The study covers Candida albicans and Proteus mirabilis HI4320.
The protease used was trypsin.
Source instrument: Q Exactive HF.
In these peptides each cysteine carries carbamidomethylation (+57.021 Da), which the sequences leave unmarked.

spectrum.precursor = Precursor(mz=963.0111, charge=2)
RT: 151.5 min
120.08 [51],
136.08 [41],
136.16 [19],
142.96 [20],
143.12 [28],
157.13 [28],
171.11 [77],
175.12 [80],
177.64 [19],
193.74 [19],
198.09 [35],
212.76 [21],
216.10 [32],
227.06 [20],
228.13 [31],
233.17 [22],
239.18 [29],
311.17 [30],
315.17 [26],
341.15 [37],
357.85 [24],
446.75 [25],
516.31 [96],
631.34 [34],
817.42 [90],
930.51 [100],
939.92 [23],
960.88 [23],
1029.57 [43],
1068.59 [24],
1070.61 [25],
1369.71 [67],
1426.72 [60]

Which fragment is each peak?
{"y7": 930.51, "y4": 516.31, "y6": 817.42, "y1": 175.12, "b2": 171.11, "y11": 1369.71, "y12": 1426.72, "y8": 1029.57, "int PDQ": 341.15, "int NT-H2O": 198.09, "y5": 631.34, "int NT": 216.10, "int IN": 228.13, "a2": 143.12}

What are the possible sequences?
1) VAINTGPDQVIWDEVIR (99%)

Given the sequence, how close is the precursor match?
The error is +1.2 ppm, given a calculated m/z of 963.0100.

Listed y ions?
y1, y4, y5, y6, y7, y8, y11 and y12.

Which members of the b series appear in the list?
b2.